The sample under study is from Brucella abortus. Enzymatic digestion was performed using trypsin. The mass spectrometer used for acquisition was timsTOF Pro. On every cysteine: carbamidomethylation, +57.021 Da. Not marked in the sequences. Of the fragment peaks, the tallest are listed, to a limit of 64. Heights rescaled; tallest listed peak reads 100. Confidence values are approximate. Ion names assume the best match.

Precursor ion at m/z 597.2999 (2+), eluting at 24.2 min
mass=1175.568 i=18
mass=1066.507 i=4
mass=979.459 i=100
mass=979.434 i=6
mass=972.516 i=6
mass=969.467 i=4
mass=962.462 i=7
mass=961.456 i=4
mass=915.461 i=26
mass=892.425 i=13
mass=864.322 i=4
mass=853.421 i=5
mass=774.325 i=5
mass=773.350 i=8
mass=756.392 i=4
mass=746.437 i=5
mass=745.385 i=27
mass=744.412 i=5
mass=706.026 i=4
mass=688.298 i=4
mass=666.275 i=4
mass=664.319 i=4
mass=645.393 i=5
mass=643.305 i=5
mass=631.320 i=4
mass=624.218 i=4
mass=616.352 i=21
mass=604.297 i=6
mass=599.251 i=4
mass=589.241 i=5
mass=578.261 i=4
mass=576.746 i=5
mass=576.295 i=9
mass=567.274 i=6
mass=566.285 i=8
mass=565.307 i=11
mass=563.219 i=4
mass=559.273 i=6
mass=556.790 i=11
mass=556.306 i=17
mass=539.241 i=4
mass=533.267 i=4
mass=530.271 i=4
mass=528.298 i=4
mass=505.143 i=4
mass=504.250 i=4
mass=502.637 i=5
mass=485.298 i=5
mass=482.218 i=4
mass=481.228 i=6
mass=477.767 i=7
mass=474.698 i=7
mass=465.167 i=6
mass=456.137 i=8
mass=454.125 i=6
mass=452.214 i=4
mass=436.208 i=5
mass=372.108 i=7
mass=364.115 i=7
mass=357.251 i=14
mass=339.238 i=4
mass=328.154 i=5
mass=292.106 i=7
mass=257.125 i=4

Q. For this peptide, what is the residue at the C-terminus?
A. Lysine, symbol K.

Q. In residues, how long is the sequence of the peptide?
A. Length: 11 residues.

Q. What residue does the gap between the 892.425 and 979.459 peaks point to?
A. Gap: 87.034 | Match: serine (S) | Residue mass: 87.032

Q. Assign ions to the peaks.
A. 357.251 is y3 +PIK; 616.352 is y6 +MGA; 745.385 is y7 +E; 892.425 is y8 +M(ox); 979.459 is y9 +S; 339.238 is y3-H2O; 915.461 is y9-CH4SO; 961.456 is y9-H2O; 481.228 is y9-H2O²⁺; 773.350 is b8-CH4SO; 364.115 is internal SM(ox)E

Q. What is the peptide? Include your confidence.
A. TISM(ox)EMGAPIK
Reliability: 99%

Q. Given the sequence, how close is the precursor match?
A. The m/z should be 597.2989 in theory, so the error is +1.7 ppm.